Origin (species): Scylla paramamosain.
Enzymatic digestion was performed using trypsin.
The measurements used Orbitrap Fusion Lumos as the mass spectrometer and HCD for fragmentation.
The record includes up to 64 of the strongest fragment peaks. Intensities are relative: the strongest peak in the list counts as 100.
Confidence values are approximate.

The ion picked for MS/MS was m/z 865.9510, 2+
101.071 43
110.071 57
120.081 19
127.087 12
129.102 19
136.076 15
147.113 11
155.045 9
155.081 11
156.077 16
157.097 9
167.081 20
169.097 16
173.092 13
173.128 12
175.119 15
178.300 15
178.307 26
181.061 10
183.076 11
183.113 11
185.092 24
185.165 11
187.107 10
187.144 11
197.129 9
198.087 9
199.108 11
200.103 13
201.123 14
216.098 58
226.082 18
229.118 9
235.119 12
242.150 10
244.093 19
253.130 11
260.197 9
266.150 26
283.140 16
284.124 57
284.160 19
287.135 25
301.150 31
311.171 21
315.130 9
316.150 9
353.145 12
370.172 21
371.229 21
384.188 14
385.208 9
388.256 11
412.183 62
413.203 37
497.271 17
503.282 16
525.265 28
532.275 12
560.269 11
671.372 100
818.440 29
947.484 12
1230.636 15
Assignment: ISQATPSVEFPADQLK - 99%
Theoretical neutral mass: 1729.8887 Da
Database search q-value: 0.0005
Neutral mass: 1729.887 Da
Peptide ends: one end was not made by the enzyme
Order not shown by the fragments: I1-S2, Q3-T5, P6-V8, P11-A12
Marked peaks: 671.37 y6, 412.18 int PADQ, 284.12 int PAD, 101.07 imm. Q, 413.20 int PSVE, 301.15 int QAT, 818.44 y7, 525.27 int PADQL, 266.15 int PSV-18, 287.14 int SQA, 311.17 b3-18, 371.23 y3-17, 284.16 int PSV, 120.08 imm. F, 129.10 y1-18, 503.28 y4, 283.14 int QAT-18, 1230.64 y11, 201.12 b2, 173.13 a2, 947.48 y8, 147.11 y1, 183.11 b2-18, 560.27 int PSVEF, 388.26 y3, 385.21 int TPSV, 260.20 y2, 316.15 int SVE, 315.13 int ADQ